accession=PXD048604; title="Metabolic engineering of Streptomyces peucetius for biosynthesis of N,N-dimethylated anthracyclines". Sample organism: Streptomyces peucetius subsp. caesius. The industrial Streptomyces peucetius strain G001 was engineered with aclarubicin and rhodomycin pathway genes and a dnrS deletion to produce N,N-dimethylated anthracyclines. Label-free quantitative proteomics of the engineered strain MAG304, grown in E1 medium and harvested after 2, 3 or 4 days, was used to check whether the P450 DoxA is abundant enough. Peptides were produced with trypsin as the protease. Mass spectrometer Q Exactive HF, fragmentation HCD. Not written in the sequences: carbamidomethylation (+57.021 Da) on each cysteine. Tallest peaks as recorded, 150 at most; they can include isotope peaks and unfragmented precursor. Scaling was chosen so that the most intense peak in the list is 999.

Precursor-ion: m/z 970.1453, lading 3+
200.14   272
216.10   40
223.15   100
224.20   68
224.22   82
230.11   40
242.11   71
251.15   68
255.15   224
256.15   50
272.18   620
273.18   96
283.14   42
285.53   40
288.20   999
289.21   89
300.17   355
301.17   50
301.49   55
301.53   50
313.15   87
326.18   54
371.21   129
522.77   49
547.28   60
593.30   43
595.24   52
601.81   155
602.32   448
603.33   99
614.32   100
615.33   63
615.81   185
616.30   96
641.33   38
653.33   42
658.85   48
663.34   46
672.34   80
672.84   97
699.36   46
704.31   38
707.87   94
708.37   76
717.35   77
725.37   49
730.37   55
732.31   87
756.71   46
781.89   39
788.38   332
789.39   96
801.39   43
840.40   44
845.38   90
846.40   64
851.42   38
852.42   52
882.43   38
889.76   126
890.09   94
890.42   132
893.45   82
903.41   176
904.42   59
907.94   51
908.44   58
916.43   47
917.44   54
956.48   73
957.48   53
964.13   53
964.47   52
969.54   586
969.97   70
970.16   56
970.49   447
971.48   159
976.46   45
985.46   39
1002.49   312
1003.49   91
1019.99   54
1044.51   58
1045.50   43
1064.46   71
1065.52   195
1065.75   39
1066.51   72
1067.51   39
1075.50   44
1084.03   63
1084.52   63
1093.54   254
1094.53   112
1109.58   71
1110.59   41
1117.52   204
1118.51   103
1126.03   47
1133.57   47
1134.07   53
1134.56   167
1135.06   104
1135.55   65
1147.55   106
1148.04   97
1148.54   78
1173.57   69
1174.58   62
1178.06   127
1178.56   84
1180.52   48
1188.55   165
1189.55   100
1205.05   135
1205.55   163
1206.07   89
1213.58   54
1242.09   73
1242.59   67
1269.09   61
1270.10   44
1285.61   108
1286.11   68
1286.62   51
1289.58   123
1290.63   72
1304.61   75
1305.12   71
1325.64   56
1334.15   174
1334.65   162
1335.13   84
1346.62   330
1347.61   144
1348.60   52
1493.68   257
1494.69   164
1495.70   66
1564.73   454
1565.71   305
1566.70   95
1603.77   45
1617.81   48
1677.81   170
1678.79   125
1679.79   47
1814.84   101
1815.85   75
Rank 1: AAVPSGASTGAFEALELRDGDQNRYQGK
Confidence in the match: 0.90
Molecular formula: C123H194N38O44
Calculated mass: 2907.4111 Da
Error: +1.0 ppm
Source protein: Enolase (eno, A0ABY6I711)
Residues: 37-64
Protein's organism: Streptomyces peucetius
Observed mass: 2907.414 Da
Residues the ladder does not order: A1-V3, G10-A11, F12-E16, L17-R18, G20-D21, Q22-N23, R24-K28
Peak assignments:
  326.18 y5++
  641.33 b8+
  725.37 y12++
  852.42 b11-H2O+
  889.76 y25+++
  890.09 y25+++ M+1
  890.42 y25+++ M+2
  893.45 y7+
  964.13 parent-H2O+++
  964.47 parent-H2O+++ M+1
  1019.99 y17++
  1065.52 y9+
  1075.50 y19-NH3++
  1084.03 y19++
  1126.03 y20-NH3++
  1134.56 y20++
  1135.06 y20++ M+1
  1135.55 y20++ M+2
  1178.06 y21++
  1178.56 y21++ M+1
  1180.52 y10+
  1205.05 y22-NH3++
  1205.55 y22-NH3++ M+1
  1213.58 y22++
  1242.09 y23++
  1242.59 y23++ M+1
  1285.61 y24++
  1286.11 y24++ M+1
  1286.62 y24++ M+2
  1325.64 y25-NH3++
  1334.15 y25++
  1334.65 y25++ M+1